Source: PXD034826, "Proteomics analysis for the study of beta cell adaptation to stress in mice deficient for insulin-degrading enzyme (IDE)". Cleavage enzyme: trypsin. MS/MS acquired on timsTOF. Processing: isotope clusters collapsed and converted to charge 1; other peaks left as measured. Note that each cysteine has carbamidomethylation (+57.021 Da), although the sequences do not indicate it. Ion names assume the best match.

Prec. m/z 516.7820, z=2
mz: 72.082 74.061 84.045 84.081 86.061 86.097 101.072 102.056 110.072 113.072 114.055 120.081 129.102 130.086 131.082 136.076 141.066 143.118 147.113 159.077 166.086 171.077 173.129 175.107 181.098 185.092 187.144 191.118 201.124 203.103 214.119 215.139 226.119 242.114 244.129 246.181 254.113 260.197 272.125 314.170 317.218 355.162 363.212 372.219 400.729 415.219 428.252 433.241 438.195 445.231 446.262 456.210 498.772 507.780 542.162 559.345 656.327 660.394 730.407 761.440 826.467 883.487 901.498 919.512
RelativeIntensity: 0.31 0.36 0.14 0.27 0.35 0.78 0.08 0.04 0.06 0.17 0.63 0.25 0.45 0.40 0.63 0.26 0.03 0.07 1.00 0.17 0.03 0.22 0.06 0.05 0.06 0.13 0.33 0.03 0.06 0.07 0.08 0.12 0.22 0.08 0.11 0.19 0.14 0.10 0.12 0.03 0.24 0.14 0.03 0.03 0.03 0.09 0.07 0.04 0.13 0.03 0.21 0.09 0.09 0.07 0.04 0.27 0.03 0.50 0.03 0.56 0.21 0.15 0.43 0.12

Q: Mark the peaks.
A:
| m/z | ion |
|---|---|
| 147.11 | y_1 |
| 246.18 | y_2 |
| 317.22 | y_3 |
| 446.26 | y_4 |
| 559.35 | y_5 |
| 660.39 | y_6 |
| 761.44 | y_7 |
| 919.51 | y_9 |
| 114.06 | b_1 |
| 171.08 | b_2 |
| 272.13 | b_3 |
| 129.10 | y_1-H2O |
| 130.09 | y_1-NH3 |
| 428.25 | y_4-H2O |
| 372.22 | y_7-H2O²⁺ |
| 901.50 | y_9-H2O |
| 254.11 | b_3-H2O |
| 355.16 | b_4-H2O |
| 456.21 | b_5-H2O |
| 86.06 | a_1 |
| 244.13 | a_3 |
| 507.78 | prec-H2O²⁺ |
| 131.08 | internal GT-CO |
| 141.07 | internal GT-H2O |
| 159.08 | internal GT |
| 175.11 | internal TT-CO |
| 185.09 | internal TT-H2O |
| 187.14 | internal TI-CO |
| 203.10 | internal TT |
| 215.14 | internal TI |
| 314.17 | internal IEA |
| 415.22 | internal TIEA |
| 445.23 | internal TTIE |
| 72.08 | immonium V |
| 74.06 | immonium T |
| 84.05 | immonium E-H2O |
| 84.08 | immonium K-NH3 |
| 86.10 | immonium L/I |
| 102.06 | immonium E |

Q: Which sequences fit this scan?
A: {"(+42.01)-AGTTTIEAVK": "near certain, 99%"}